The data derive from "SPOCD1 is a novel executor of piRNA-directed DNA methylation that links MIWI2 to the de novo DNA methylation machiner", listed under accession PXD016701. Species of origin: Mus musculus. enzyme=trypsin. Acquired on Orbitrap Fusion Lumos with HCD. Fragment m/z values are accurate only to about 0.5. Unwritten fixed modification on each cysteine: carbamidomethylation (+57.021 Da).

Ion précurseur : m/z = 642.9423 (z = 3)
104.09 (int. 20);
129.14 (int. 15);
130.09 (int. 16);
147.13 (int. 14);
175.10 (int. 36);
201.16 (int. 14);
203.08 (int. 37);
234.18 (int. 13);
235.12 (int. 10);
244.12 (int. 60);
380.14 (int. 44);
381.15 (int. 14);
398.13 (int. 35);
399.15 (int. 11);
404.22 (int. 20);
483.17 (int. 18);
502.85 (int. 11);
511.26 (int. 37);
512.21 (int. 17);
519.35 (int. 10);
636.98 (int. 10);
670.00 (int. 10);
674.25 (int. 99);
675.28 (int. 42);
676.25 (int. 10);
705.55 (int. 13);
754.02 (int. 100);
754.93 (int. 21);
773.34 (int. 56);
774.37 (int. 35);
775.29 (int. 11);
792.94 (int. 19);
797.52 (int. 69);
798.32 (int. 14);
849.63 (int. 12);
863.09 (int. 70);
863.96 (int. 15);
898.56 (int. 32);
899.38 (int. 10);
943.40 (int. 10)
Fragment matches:
147.13: y1 +K
234.18: y2 +S
404.22: y4 +GI
519.35: y5 +N[Deamidated]
511.26: y8 2+ +RCW
670.00: y11 2+ +SDD
754.02: y13 2+ +PA
797.52: y14 2+ +S
863.09: y15 2+ +M
898.56: y16 2+ +A
203.08: b2 +MA
129.14: y1-H2O
130.09: y1-NH3
175.10: a2
705.55: y12 2+ or y6
636.98: prec-H2O 3+
104.09: immonium M
Candidate: MAMSPASDDRCWN[Deamidated]GISK
Probability correct: 0.95
Chemical formula: C78H123N23O28S3
Calculated mass: 1925.8070 Da
Precursor error: -1.0 ppm
Cleavages seen: 10 of 16
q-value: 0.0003
Protein: Glypican-1 (Gpc1, Q9QZF2)
Location: 404-420
Organism: Mus musculus
Stretches of unproven order: P5-A6, S7-D9, R10-W12, G14-I15